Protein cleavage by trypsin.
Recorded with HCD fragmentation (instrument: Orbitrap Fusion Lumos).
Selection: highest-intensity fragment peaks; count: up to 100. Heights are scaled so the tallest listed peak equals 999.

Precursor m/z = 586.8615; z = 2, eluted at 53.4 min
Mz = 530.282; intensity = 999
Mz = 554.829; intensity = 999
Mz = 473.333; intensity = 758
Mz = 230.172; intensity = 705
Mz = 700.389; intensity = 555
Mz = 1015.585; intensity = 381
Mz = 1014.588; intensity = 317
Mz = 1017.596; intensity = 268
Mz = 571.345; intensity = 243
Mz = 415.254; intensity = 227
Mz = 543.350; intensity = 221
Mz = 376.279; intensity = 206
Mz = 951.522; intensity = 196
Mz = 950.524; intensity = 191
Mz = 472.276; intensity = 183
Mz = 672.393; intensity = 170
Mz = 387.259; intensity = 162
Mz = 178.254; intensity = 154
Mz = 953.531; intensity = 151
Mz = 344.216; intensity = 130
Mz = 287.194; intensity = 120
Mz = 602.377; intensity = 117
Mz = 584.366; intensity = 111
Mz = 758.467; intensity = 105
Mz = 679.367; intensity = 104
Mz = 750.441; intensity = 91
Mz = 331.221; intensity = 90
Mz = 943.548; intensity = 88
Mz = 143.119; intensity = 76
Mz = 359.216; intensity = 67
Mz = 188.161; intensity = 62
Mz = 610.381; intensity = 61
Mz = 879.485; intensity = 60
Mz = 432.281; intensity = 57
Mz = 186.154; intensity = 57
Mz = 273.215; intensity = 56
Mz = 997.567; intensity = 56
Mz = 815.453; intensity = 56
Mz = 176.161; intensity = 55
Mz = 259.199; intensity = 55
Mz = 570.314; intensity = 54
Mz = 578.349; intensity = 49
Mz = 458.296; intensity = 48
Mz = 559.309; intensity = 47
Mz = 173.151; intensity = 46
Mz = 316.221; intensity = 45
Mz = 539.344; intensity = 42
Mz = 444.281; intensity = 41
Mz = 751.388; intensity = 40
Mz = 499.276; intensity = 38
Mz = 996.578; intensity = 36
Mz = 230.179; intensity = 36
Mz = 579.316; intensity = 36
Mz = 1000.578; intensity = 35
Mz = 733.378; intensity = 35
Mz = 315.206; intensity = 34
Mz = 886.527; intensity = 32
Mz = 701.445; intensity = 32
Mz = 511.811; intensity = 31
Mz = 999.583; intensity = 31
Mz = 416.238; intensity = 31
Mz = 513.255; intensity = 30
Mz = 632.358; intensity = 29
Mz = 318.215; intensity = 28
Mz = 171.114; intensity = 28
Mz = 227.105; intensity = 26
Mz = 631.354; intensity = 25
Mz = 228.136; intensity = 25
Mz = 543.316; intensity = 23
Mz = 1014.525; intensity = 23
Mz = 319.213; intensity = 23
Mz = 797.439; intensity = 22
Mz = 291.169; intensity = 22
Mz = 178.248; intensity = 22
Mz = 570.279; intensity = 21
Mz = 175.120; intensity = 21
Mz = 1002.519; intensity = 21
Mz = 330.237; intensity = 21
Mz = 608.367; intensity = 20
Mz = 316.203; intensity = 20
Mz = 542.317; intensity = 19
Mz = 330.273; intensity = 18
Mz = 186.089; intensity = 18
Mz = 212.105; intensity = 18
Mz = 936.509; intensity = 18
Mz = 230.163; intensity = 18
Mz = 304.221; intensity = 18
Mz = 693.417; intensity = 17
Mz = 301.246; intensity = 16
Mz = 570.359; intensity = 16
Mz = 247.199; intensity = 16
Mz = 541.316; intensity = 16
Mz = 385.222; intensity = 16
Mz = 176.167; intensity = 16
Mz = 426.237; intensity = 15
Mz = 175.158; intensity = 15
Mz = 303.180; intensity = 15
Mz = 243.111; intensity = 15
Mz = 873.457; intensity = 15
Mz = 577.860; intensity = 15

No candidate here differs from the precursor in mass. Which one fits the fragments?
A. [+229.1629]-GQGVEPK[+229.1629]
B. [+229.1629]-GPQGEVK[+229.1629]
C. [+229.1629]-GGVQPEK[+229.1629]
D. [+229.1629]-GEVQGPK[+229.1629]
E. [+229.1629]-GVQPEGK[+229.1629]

Answer: A, [+229.1629]-GQGVEPK[+229.1629]. b and y ions matched to peaks: 12 for A, 4 for B, 8 for C, 7 for D and 4 for E.

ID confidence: high, 99%
Annotation:
m/z 230.172: whole tag
m/z 259.199: a1
m/z 287.194: b1
m/z 376.279: y1
m/z 387.259: a2
m/z 415.254: b2
m/z 444.281: a3
m/z 472.276: b3
m/z 473.333: y2
m/z 543.350: a4
m/z 571.345: b4
m/z 577.860: precursor-H2O²⁺
m/z 578.349: precursor-NH3²⁺
m/z 584.366: y3-H2O
m/z 602.377: y3
m/z 672.393: a5
m/z 700.389: b5
m/z 701.445: y4
m/z 758.467: y5
m/z 797.439: b6
m/z 886.527: y6